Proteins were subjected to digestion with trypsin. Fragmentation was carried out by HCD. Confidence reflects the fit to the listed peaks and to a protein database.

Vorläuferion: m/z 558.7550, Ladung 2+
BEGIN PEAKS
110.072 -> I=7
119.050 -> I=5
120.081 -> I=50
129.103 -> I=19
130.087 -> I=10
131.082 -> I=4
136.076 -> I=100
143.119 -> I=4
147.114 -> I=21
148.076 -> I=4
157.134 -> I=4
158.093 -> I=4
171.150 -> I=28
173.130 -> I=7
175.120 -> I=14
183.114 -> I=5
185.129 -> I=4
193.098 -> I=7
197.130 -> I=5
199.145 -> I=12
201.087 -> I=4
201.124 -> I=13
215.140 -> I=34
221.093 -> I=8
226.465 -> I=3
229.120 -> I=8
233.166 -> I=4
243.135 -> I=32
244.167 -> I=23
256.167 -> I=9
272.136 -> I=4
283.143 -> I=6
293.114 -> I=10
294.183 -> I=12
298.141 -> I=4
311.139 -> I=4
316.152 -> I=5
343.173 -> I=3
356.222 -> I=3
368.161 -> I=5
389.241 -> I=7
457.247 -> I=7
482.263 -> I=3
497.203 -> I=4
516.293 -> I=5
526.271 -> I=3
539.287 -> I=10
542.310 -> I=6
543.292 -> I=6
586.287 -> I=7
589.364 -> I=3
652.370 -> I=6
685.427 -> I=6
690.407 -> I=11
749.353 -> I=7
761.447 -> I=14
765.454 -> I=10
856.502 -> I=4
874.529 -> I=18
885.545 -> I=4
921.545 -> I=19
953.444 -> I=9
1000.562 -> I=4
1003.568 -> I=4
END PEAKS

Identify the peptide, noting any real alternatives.
YGFYEYFK (secure, 99%)

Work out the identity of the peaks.
120.081 imm. F; 129.103 y1-H2O; 130.087 y1-NH3; 136.076 imm. Y; 147.114 y1; 193.098 a2; 221.093 b2; 294.183 y2; 368.161 b3; 457.247 y3; 497.203 internal GFYE; 586.287 y4; 749.353 y5; 953.444 y7

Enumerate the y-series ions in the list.
y1, y2, y3, y4, y5 and y7.

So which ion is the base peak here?
Ion imm. Y is the peak at m/z 136.076: the immonium ion of tyrosine.